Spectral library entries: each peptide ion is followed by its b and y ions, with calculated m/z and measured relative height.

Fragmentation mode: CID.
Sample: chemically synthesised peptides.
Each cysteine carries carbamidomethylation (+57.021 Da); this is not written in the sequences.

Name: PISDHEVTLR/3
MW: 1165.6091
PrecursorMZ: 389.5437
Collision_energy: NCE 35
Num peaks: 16
175.119 11 y1
211.144 12 b2
275.635 23 b5^2
288.203 6 y2
309.184 1 y5^2
340.156 38 b6^2
377.714 28 y6^2
413.203 8 b4
435.227 4 y7^2
440.214 1 b8^2
478.743 100 y8^2
488.319 38 y4
535.285 42 y9^2
550.262 10 b5
617.362 20 y5
679.305 2 b6

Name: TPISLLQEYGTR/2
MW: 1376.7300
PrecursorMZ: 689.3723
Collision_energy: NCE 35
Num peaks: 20
199.108 1 b2
276.167 3 y2
312.192 14 b3
333.188 17 y3
399.224 10 b4
490.264 2 y8^2
496.251 37 y4
512.308 14 b5
590.322 12 y10^2
625.294 62 y5
638.848 30 y11^2
753.353 100 y6
866.437 100 y7
882.493 15 b8
979.521 35 y8
1045.556 11 b9
1066.553 87 y9
1102.578 3 b10
1179.637 19 y10
1203.626 2 b11

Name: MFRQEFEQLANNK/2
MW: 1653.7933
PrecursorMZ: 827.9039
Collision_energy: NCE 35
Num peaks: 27
261.156 10 y2
375.199 32 y3
435.217 20 b3
446.236 41 y4
484.718 2 b7^2
548.748 5 b8^2
559.320 32 y5
563.276 10 b4
605.290 10 b9^2
640.808 5 b10^2
687.378 27 y6
688.849 17 y11^2
692.318 61 b5
697.830 12 b11^2
754.851 10 b12^2
762.384 10 y12^2
816.421 17 y7
839.387 34 b6
963.489 32 y8
968.429 93 b7
1092.532 5 y9
1096.488 80 b8
1209.572 98 b9
1220.591 10 y10
1280.609 100 b10
1394.652 46 b11
1508.695 20 b12

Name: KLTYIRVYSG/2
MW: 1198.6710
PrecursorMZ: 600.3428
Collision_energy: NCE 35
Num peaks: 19
242.186 10 b2
326.135 3 y3
343.234 3 b3
388.245 1 b6^2
429.229 2 y7^2
437.779 2 b7^2
506.297 5 b4
519.311 29 b8^2
536.295 2 y9^2
562.827 16 b9^2
581.304 13 y5
619.381 3 b5
694.388 23 y6
775.482 5 b6
857.452 32 y7
874.551 6 b7
958.499 100 y8
1037.614 4 b8
1071.583 59 y9

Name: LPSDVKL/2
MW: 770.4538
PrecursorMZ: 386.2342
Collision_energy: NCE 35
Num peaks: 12
132.102 5 y1
211.144 12 b2
260.197 2 y2
320.687 5 b6^2
329.692 100 y6^2
359.265 20 y3
413.203 18 b4
474.292 2 y4
512.271 6 b5
561.324 30 y5
640.366 8 b6
658.377 30 y6

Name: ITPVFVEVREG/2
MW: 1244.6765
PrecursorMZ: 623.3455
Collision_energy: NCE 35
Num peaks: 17
215.139 2 b2
361.183 3 y3
411.260 1 b4
460.251 3 y4
516.280 100 y9^2
521.308 4 b9^2
558.329 2 b5
566.803 2 y10^2
585.830 7 b10^2
589.294 4 y5
657.397 3 b6
688.362 4 y6
786.440 2 b7
835.431 7 y7
885.508 2 b8
1031.552 13 y9
1041.609 4 b9

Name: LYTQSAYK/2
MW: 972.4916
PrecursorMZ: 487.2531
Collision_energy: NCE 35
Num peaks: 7
277.155 28 b2
310.176 6 y2
378.202 6 b3
468.245 6 y4
596.304 9 y5
697.352 100 y6
860.415 6 y7

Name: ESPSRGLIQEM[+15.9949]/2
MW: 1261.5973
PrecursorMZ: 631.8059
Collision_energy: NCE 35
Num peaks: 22
295.096 8 y2
314.135 2 b3
401.167 2 b4
423.154 25 y3
475.242 2 y8^2
484.762 4 b9^2
523.769 80 y9^2
536.238 14 y4
549.283 5 b10^2
557.268 9 b5
567.285 11 y10^2
614.289 100 b6
649.323 2 y5
706.344 4 y6
727.373 10 b7
840.457 26 b8
862.445 2 y7
949.477 2 y8
968.516 13 b9
1046.530 3 y9
1097.559 5 b10
1133.562 2 y10

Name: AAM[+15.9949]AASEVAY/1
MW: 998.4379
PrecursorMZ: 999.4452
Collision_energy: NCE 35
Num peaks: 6
432.191 5 b5
519.223 2 b6
648.266 15 b7
747.334 68 b8
818.371 100 b9
857.371 1 y8

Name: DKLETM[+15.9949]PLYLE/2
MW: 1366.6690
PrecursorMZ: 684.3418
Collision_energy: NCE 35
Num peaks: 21
244.129 2 b2
261.145 28 y2
357.213 3 b3
424.208 14 y3
472.742 2 b8^2
486.256 9 b4
537.292 3 y4
554.273 22 b9^2
587.304 8 b5
610.815 98 b10^2
626.828 5 y10^2
634.345 100 y5
734.339 81 b6
781.380 8 y6
831.392 1 b7
882.428 10 y7
944.476 39 b8
1011.470 2 y8
1107.539 93 b9
1124.554 9 y9
1220.623 21 b10

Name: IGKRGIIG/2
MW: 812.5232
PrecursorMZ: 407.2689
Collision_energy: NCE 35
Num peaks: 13
171.113 4 b2
189.123 11 y2
299.208 9 b3
313.211 14 b6^2
322.216 7 y6^2
350.727 26 y7^2
369.753 100 b7^2
455.309 4 b4
512.330 7 b5
515.330 5 y5
625.414 59 b6
643.425 5 y6
700.446 15 y7

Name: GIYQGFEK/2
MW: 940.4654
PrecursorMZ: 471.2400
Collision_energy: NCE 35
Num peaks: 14
147.113 4 y1
171.113 17 b2
276.155 4 y2
334.176 10 b3
386.187 82 y6^2
423.224 3 y3
442.729 9 y7^2
462.235 39 b4
480.245 26 y4
519.256 2 b5
608.304 24 y5
666.325 3 b6
771.367 100 y6
795.367 8 b7

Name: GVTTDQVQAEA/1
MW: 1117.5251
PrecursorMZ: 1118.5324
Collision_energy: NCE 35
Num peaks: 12
418.193 2 y4
474.219 2 b5
517.262 2 y5
602.278 5 b6
645.320 3 y6
701.346 22 b7
760.347 1 y7
829.405 19 b8
861.395 4 y8
900.442 52 b9
962.443 8 y9
1029.485 100 b10

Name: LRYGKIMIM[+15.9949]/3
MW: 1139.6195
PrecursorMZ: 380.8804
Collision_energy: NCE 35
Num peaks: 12
166.053 27 y1
270.192 3 b2
279.137 8 y2
309.690 3 b5^2
326.182 1 y5^2
366.232 7 b6^2
410.178 1 y3
431.752 14 b7^2
488.294 100 b8^2
490.277 1 b4
514.275 1 y8^2
731.456 1 b6